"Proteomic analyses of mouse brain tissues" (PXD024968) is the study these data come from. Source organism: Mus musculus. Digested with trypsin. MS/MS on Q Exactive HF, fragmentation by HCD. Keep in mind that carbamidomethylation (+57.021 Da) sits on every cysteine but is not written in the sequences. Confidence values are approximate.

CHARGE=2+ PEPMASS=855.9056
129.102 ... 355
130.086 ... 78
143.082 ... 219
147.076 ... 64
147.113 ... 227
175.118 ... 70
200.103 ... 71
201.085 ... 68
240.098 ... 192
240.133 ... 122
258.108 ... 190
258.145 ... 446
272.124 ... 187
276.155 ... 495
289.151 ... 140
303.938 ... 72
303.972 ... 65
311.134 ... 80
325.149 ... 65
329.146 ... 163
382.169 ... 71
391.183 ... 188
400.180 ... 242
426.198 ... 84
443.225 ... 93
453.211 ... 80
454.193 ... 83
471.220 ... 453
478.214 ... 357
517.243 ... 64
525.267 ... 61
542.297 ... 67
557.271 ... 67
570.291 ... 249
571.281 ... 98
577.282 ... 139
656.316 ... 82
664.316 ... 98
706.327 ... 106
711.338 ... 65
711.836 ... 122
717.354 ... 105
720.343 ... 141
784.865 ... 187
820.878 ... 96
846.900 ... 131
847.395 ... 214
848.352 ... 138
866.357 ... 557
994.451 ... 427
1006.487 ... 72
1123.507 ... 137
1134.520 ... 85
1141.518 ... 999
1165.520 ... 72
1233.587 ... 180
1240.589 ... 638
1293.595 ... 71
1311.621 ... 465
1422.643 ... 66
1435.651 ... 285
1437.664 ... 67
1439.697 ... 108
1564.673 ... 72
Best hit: AAEQAVFKCEVSDEK 0.99
Modifications: only the fixed ones; Formula: C72H115N19O27S; Calculated mass: 1709.7931 Da; Precursor mass error: +2.1 ppm; Bonds covered: 13 of 14; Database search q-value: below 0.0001; Neutral mass: 1709.797 Da; Residues the ladder does not order: none
Ion assignments: [(1141.518, "y(9)+"), (1240.589, "y(10)+"), (866.357, "y(7)+"), (276.155, "y(2)+"), (1311.621, "y(11)+"), (471.220, "b(5)+"), (258.145, "y(2)-H2O+"), (994.451, "y(8)+"), (478.214, "y(4)+"), (129.102, "y(1)-H2O+"), (1435.651, "b(13)+"), (570.291, "b(6)+"), (400.180, "b(4)+"), (147.113, "y(1)+"), (143.082, "b(2)+"), (847.395, "p-NH3++"), (240.098, "int EQ-H2O"), (258.108, "int EQ"), (391.183, "y(3)+"), (272.124, "b(3)+"), (784.865, "y(13)++"), (1233.587, "b(11)+"), (329.146, "int AEQ"), (720.343, "y(12)++"), (577.282, "y(5)+"), (848.352, "y(7)-H2O+"), (1123.507, "y(9)-H2O+"), (846.900, "p-H2O++"), (711.836, "y(12)-NH3++"), (1439.697, "y(12)+"), (706.327, "y(6)+"), (717.354, "b(7)+"), (443.225, "a(5)+"), (1134.520, "b(10)+"), (454.193, "b(5)-NH3+"), (656.316, "y(11)++"), (311.134, "int AEQ-H2O"), (453.211, "b(5)-H2O+"), (130.086, "y(1)-NH3+"), (1564.673, "b(14)+"), (200.103, "int QA"), (382.169, "b(4)-H2O+"), (1293.595, "y(11)-H2O+"), (201.085, "int AE"), (542.297, "a(6)+"), (1422.643, "y(12)-NH3+"), (711.338, "y(12)-H2O++"), (517.243, "int KCEV")]